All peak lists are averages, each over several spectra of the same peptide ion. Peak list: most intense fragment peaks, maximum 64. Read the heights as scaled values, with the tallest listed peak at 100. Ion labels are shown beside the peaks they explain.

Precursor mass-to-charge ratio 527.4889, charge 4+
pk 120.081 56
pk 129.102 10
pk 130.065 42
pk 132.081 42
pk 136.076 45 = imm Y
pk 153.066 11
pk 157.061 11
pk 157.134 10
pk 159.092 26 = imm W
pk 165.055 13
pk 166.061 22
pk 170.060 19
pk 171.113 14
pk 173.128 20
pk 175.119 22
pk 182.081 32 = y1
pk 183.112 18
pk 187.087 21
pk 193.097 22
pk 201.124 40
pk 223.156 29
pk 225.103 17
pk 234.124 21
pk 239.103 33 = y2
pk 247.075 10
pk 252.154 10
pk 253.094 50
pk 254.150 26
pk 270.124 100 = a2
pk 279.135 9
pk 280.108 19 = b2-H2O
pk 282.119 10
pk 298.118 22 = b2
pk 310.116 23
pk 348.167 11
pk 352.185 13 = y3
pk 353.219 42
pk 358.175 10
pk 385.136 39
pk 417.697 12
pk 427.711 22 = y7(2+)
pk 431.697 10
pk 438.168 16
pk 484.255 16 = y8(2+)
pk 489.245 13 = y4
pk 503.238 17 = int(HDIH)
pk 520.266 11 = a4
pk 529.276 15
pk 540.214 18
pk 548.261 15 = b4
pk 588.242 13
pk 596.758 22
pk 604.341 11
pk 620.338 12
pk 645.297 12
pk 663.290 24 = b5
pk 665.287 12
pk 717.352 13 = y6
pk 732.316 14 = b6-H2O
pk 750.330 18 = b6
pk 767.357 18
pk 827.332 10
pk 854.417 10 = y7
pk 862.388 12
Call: E[Glu->pyro-Glu]WLHDSQM[Oxidation]DLHDIHIGY (99%)
Chemical formula: C94H131N25O29S
Calculated mass: 2105.9265 Da
Explained intensity: 34%
Protein match: Biosynthetic arginine decarboxylase (speA, P21170)

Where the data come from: Source organism: Escherichia coli. Tandem mass spectra were obtained by HCD.